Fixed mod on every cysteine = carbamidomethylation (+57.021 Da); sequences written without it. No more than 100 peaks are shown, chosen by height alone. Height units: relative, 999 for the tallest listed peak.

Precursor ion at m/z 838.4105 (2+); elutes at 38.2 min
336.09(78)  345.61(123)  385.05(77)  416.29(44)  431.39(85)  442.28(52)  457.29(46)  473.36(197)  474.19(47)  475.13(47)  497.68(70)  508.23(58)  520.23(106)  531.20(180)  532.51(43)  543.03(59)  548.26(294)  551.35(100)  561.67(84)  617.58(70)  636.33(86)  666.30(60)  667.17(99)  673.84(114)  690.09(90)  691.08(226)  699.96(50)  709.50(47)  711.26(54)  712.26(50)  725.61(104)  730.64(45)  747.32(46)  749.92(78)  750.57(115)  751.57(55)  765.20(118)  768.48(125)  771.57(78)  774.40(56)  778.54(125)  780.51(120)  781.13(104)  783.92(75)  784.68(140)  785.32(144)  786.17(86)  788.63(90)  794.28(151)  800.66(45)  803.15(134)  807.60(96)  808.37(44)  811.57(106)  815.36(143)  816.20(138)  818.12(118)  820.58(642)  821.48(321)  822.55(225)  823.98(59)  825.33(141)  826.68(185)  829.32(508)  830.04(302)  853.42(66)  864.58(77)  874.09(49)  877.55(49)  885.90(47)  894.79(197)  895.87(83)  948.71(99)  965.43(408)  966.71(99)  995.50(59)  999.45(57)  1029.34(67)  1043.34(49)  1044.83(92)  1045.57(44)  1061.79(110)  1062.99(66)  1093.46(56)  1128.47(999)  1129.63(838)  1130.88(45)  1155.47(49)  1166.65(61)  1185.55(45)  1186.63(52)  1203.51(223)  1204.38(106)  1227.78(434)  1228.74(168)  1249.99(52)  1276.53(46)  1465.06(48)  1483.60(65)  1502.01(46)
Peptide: YDGLVYQSNYGAGLR (prob. 99%)
Modifications: none; Formula: C75H110N20O24; Share of listed intensity explained: 37%; Backbone bonds with an ion: 7 of 14; Residues the ladder does not order: Y1-G3, Q7-N9, A12-R15
Peak annotations: b3+ 336.09, y4+ 416.29, y5+ 473.36, y5+ iso1 474.19, a5+ 520.23, b5+ 548.26, y6+ 636.33, b6+ 711.26, parent-H2O++ 829.32, y9+ 965.43, y10+ 1128.47, y10+ iso1 1129.63, b10-H2O+ 1185.55, b10+ 1203.51, b10+ iso1 1204.38, y11+ 1227.78, y11+ iso1 1228.74, b14-H2O+ 1483.60

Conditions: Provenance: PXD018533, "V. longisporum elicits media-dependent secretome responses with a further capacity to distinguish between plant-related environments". This sample is of Verticillium longisporum origin. The sample: strain: Vl43; material: culture supernatant (exoproteome); medium: simulated xylem medium; time: 4 days in test medium after 4 days pre-culture. Proteolytic enzyme: trypsin. The mass spectrometer used was LTQ Orbitrap Velos, with CID as the fragmentation method. Fragment tolerance: 0.5 m/z.